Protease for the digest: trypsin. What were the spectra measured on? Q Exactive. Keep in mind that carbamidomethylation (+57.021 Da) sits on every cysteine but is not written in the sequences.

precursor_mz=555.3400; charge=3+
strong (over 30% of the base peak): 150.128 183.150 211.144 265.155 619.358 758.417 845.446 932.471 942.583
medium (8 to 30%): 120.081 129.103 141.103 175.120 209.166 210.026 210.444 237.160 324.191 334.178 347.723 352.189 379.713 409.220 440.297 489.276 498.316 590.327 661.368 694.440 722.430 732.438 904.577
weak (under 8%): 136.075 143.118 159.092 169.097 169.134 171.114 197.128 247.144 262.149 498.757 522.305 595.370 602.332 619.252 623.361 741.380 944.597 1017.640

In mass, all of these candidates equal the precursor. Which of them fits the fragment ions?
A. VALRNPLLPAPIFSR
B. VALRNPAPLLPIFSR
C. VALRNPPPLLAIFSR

B
The number of matched b and y ions is 7 for A, 10 for B and 6 for C.

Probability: 0.99
Assigned peaks: 175.12: y1, 262.15: y2, 409.22: y3, 522.31: y4, 619.36: y5, 732.44: y6, 942.58: y8, 171.11: b2, 440.30: b4, 722.43: b7, 602.33: y5-NH3, 143.12: a2, 694.44: a7, 120.08: imm. F